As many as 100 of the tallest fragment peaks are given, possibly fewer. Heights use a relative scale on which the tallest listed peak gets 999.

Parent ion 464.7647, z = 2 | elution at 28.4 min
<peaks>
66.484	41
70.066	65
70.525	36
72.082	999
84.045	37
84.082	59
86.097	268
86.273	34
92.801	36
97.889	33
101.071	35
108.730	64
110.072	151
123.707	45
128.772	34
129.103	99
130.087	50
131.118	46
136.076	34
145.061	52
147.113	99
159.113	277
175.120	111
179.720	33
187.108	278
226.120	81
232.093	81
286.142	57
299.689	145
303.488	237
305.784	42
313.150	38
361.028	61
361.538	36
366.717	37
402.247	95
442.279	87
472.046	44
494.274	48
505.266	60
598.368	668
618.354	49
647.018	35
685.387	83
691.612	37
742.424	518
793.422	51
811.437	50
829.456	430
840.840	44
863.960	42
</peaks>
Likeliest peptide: VSGSPVQVR
Estimated confidence: 99%
Runners-up: none found
Modified residues: none; Bond coverage: 5 of 8; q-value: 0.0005; Observed mass: 927.515 Da; Order not fixed by the main ion series: G3-S4, P5-V6, Q7-V8
What each peak is:
y1	175.12
y3	402.25
y5	598.37
y5 2+	299.69
y7	742.42
y8	829.46
b2	187.11
y8-H2O	811.44
b3-H2O	226.12
b4-H2O	313.15
a2	159.11
int SG	145.06
int SGS	232.09
imm P	70.07
imm V	72.08
imm Q-NH3	84.05
imm Q	101.07

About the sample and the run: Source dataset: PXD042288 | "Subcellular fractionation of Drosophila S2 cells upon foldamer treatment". Species: Drosophila melanogaster. Recorded for this sample: material: cultured cells; medium: Schneider's Drosophila medium; time: 48 h. Digested with trypsin. The measurements used Q Exactive HF as the mass spectrometer and HCD for fragmentation.